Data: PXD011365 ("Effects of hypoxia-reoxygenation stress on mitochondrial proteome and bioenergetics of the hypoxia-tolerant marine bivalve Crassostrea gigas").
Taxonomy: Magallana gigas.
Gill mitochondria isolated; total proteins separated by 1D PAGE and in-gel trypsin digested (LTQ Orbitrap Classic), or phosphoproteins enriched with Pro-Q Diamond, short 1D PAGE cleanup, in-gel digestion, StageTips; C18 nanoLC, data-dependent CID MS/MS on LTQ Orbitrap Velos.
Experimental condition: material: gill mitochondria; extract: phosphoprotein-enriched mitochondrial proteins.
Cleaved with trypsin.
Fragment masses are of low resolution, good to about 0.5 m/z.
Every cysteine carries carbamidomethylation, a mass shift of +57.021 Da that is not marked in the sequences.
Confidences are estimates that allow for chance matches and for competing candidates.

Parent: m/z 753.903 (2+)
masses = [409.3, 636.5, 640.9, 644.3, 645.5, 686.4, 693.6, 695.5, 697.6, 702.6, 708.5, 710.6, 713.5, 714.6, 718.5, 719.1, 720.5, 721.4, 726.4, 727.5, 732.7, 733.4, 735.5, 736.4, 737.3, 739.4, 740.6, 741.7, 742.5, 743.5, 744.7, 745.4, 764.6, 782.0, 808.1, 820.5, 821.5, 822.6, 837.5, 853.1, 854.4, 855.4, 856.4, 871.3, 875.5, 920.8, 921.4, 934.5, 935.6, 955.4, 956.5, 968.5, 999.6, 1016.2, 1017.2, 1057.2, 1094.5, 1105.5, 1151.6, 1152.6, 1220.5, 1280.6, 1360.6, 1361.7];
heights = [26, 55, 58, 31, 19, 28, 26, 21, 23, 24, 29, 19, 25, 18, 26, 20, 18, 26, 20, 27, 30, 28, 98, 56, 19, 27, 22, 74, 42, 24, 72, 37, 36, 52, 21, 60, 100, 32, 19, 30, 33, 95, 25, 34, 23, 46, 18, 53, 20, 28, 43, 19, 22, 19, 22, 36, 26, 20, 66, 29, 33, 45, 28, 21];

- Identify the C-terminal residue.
  Lysine, K.

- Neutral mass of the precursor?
  A neutral mass of 1505.791 Da follows from (m/z − 1.00728) × 2.

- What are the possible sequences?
  LLEGCLANGGLYVK
Conf.: secure, 99%

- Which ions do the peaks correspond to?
  409.3 y3
636.5 y6
640.9 y12²⁺
686.4 b6
697.6 y13²⁺
733.4 y7-NH3
739.4 b7-H2O
744.7 precursor-H2O²⁺
821.5 y8
822.6 y8 13C
934.5 y9
935.6 y9 13C
968.5 b10-NH3
1094.5 y10
1151.6 y11
1152.6 y11 13C
1280.6 y12
1360.6 b13
1361.7 b13 13C